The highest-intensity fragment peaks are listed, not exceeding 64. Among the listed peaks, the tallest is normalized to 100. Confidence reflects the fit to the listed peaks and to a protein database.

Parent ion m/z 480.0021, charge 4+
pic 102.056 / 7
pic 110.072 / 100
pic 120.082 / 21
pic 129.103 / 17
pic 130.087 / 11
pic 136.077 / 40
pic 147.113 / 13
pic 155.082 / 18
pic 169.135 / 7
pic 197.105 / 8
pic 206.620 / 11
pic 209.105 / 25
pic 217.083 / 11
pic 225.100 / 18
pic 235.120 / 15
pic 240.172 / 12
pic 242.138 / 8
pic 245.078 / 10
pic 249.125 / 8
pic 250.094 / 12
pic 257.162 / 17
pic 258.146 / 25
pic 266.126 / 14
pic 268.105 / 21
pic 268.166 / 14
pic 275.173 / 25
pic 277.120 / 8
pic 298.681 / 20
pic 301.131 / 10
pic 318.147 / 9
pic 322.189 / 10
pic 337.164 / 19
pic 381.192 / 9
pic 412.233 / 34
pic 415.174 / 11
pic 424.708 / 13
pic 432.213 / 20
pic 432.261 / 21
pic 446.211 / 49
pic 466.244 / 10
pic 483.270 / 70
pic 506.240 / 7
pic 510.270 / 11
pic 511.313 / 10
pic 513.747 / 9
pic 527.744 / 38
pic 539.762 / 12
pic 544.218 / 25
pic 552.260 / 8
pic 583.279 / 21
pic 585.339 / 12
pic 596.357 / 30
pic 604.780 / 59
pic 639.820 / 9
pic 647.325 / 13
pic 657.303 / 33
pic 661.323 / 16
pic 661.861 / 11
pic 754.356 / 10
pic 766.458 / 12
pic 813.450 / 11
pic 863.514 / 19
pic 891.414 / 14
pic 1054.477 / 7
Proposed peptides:
1. (carb)-SHFELPHYPGLLAHQK (near certain)
Monoisotopic mass: 1915.9693 Da
Intensity explained: 80%
Source protein: Mucin-7 (MUC7, Q8TAX7)
Fragment ions:
pic 102.056 / 7 = imm E
pic 110.072 / 100 = imm H
pic 120.082 / 21 = imm F
pic 129.103 / 17 = y1-H2O
pic 130.087 / 11 = y1-NH3
pic 136.077 / 40 = imm Y
pic 147.113 / 13 = y1
pic 155.082 / 18 = PG internal
pic 169.135 / 7 = unknown
pic 197.105 / 8 = unknown
pic 206.620 / 11 = y3²⁺
pic 209.105 / 25 = AH internal
pic 217.083 / 11 = unknown
pic 225.100 / 18 = unknown
pic 235.120 / 15 = PH internal
pic 240.172 / 12 = unknown
pic 242.138 / 8 = y4²⁺
pic 245.078 / 10 = unknown
pic 249.125 / 8 = FE-CO internal
pic 250.094 / 12 = b2-H2O
pic 257.162 / 17 = y2-H2O
pic 258.146 / 25 = y2-NH3
pic 266.126 / 14 = HQ internal
pic 268.105 / 21 = b2
pic 268.166 / 14 = PGL internal
pic 275.173 / 25 = y2
pic 277.120 / 8 = FE internal
pic 298.681 / 20 = y5²⁺
pic 301.131 / 10 = HY internal
pic 318.147 / 9 = YPG internal
pic 322.189 / 10 = LAH internal
pic 337.164 / 19 = AHQ internal
pic 381.192 / 9 = unknown
pic 412.233 / 34 = y3
pic 415.174 / 11 = b3
pic 424.708 / 13 = unknown
pic 432.213 / 20 = unknown
pic 432.261 / 21 = y8²⁺
pic 446.211 / 49 = b7²⁺
pic 466.244 / 10 = y4-NH3
pic 483.270 / 70 = y4
pic 506.240 / 7 = unknown
pic 510.270 / 11 = unknown
pic 511.313 / 10 = unknown
pic 513.747 / 9 = unknown
pic 527.744 / 38 = b8²⁺
pic 539.762 / 12 = unknown
pic 544.218 / 25 = b4
pic 552.260 / 8 = PHYPG internal
pic 583.279 / 21 = unknown
pic 585.339 / 12 = unknown
pic 596.357 / 30 = y5
pic 604.780 / 59 = b10²⁺
pic 639.820 / 9 = unknown
pic 647.325 / 13 = unknown
pic 657.303 / 33 = b5
pic 661.323 / 16 = b11²⁺
pic 661.861 / 11 = unknown
pic 754.356 / 10 = b6
pic 766.458 / 12 = y7
pic 813.450 / 11 = unknown
pic 863.514 / 19 = y8
pic 891.414 / 14 = b7
pic 1054.477 / 7 = b8

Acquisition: This sample is of Homo sapiens origin. Recorded for this sample: material: saliva; clinical group: healthy. Enzyme: trypsin. Fragmentation was carried out by HCD.